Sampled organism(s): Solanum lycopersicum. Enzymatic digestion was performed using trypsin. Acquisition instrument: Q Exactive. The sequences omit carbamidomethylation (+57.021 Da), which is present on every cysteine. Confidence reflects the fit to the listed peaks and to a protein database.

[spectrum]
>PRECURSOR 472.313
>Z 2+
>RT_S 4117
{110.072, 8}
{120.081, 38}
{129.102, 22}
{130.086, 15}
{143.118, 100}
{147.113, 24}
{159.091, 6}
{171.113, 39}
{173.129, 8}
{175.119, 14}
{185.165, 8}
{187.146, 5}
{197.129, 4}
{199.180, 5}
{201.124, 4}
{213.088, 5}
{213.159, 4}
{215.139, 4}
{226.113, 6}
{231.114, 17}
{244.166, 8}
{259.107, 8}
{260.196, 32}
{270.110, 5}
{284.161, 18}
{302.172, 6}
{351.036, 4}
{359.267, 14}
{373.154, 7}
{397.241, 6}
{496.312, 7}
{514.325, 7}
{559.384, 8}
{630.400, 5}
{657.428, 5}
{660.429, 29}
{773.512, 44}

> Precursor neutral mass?
Multiplying (m/z − 1.00728) by 2 gives a neutral mass of 942.611 Da.

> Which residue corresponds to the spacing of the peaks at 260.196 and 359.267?
Here the gap is 99.071, a match for valine (V) with its residue mass of 99.068.

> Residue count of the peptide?
Number of residues: 9.

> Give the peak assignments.
- y(1)-H2O, 129.102
- y(1)-NH3, 130.086
- a(2), 143.118
- y(1), 147.113
- b(2), 171.113
- int. SI-CO, 173.129
- int. VL-CO, 185.165
- int. LT-CO, 187.146
- int. LT-H2O, 197.129
- int. SI, 201.124
- int. VL, 213.159
- int. LT, 215.139
- y(2), 260.196
- int. LTS-H2O, 284.161
- int. LTS, 302.172
- y(3), 359.267
- y(5), 559.384
- y(6), 660.429
- y(7), 773.512

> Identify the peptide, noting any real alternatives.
{"AVLTSIVLK": "99%"}

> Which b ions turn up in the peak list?
b2.